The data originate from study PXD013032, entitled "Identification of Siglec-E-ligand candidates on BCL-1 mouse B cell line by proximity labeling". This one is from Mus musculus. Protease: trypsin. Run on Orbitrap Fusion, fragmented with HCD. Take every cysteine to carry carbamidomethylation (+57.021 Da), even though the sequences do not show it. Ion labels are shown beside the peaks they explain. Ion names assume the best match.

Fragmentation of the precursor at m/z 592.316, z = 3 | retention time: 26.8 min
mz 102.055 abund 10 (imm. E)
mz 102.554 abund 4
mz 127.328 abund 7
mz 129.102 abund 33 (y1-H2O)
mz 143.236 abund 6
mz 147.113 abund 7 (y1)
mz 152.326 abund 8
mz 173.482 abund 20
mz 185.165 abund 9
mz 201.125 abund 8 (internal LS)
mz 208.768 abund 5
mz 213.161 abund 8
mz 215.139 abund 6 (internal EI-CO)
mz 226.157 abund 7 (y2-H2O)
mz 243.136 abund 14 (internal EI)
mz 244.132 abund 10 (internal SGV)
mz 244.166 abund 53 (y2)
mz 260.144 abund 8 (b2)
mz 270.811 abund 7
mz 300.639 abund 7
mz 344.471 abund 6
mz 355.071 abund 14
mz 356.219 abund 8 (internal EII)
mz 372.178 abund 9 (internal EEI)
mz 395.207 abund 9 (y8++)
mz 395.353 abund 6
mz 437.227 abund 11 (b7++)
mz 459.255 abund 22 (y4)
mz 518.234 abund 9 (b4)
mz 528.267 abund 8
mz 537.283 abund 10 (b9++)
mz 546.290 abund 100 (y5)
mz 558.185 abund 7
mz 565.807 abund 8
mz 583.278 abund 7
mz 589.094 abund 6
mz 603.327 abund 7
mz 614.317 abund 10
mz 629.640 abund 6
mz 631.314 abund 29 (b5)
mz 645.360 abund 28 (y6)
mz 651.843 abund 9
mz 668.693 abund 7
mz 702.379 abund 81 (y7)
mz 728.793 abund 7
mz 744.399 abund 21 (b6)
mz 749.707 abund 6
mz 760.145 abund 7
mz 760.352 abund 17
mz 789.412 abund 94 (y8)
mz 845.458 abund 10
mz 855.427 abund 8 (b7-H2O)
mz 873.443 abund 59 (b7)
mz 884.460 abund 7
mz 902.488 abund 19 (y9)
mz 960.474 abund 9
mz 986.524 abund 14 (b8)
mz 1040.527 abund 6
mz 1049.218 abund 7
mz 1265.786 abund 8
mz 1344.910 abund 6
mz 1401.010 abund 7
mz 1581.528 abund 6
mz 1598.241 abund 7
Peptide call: MKEEIIELSGVSSQPK
ID confidence: 99%
Next best: none
PTMs: none | Explained intensity: 70% | Bond coverage: 12 of 15 | Organism: Mus musculus